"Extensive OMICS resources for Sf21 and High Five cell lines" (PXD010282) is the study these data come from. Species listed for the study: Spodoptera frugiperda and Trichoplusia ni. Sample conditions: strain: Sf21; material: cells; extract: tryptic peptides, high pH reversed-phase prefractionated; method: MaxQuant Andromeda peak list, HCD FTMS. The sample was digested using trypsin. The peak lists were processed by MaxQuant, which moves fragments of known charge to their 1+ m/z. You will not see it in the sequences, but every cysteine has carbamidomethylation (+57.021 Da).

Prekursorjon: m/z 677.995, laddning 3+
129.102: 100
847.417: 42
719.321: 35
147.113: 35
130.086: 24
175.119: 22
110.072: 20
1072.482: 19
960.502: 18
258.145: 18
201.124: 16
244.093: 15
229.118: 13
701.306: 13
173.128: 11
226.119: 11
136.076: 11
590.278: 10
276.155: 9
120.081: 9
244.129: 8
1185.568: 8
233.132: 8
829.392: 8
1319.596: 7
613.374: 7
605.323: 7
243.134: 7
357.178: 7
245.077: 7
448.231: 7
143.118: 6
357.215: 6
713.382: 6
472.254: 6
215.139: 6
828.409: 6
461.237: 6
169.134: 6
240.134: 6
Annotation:
129.102  y1-H2O
130.086  y1-NH3
147.113  y1
201.124  internal DL-CO
226.119  b2-H2O
229.118  internal DL
244.093  internal DQ
244.129  b2
245.077  internal DE
258.145  y2-H2O
276.155  y2
357.178  internal LDQ
357.215  b3
461.237  y4
590.278  y5
701.306  y6-H2O
713.382  b6
719.321  y6
828.409  b7
847.417  y7
960.502  y8
1072.482  b9
1185.568  b10
1319.596  y11
Putative peptide: KDLDQIDEDIKEENAEK - 99%
Mods: none
Calculated monoisotopic mass: 2030.9644 Da
Explained intensity: 75%
Bonds covered: 11 of 16
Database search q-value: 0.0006
Neutral mass: 2030.963 Da
Residues the ladder does not order: K1-D2, D4-I6, E8-D9, N14-A15